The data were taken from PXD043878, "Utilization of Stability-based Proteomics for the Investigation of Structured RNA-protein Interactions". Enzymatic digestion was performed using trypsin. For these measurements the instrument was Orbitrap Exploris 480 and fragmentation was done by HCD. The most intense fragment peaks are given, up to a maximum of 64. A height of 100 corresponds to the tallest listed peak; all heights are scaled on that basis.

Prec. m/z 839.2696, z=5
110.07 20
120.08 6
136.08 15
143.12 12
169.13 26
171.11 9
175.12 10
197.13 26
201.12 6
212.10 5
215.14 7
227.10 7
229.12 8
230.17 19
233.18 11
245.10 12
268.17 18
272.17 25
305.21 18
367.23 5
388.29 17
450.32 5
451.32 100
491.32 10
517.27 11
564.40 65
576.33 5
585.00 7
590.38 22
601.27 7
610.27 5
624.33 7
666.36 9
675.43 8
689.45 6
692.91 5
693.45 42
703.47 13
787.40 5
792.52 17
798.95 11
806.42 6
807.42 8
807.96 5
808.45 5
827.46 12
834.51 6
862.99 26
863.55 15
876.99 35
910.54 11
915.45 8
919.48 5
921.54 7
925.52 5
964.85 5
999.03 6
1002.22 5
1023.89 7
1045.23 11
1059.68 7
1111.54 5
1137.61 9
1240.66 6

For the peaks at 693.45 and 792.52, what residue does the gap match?
The spacing of 99.07 matches valine (V), whose residue mass is 99.07.

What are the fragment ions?
110.07 is imm H, 136.08 is imm Y, 143.12 is internal LG-CO, 169.13 is internal VP-CO, 171.11 is internal LG, 197.13 is internal VP, 201.12 is internal SL, 227.10 is internal EP, 229.12 is internal VE, 245.10 is internal PM(ox), 268.17 is internal PVA, 305.21 is tag ion, 367.23 is internal PVAV, 451.32 is y1, 491.32 is b2, 564.40 is y2, 585.00 is b14+++, 590.38 is b3, 666.36 is b16+++, 675.43 is y3-H2O, 692.91 is b10++, 693.45 is y3, 703.47 is b4, 792.52 is y4, 798.95 is b12++, 808.45 is internal PDK(tmtpro)Y, 827.46 is b13++, 834.51 is b5, 863.55 is y5, 876.99 is b14++, 921.54 is b6, 925.52 is b15++, 999.03 is b16++, 1002.22 is b22+++, 1045.23 is b23+++, 1059.68 is y7

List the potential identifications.
* (tmtpro)-SVVLMSHLGRPDGVPM(ox)PDK(tmtpro)YSLEPVAVELK(tmtpro) | confident, 99%

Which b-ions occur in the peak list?
b2, b3, b4, b5, b6, b10, b12, b13, b14, b15, b16, b22 and b23.